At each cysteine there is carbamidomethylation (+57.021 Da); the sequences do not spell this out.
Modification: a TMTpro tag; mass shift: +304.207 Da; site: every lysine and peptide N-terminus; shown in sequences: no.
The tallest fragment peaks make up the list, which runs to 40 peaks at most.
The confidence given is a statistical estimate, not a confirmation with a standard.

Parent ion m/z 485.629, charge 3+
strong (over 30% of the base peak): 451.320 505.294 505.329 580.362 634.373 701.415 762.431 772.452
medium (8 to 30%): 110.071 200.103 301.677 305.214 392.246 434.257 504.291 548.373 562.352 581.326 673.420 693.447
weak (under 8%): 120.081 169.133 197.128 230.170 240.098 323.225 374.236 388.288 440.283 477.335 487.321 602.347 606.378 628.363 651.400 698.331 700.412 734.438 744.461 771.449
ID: SIEQLEK [0.99]
Mods: only the fixed ones
Elemental formula: C52[13C]14H113N11[15N]4O20
Intensity explained: 41%
Cleavages seen: 6 of 6
Fragment ions: y1 = 451.320, y2 = 580.362, y3 = 693.447, b1 = 392.246, b2 = 505.329, b3 = 634.373, b4 = 762.431, y2-18 = 562.352, b2-18 = 487.321, a2 = 477.335, a3 = 606.378, a4 = 734.438, tag ion = 305.214

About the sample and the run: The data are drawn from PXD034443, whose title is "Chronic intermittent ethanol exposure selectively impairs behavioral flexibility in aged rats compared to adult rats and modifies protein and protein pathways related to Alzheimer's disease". Biological source: Rattus norvegicus. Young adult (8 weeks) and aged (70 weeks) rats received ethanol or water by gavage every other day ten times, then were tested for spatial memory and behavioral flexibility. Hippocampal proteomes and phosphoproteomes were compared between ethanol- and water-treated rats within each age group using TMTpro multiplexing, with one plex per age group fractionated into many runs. Experimental condition: material: hippocampus; time: young adult (8 weeks old at start); tmt mix: ethanol gavage and water gavage rats; fraction: 23. The proteins were cleaved with trypsin. Instrument for these spectra: Q Exactive HF.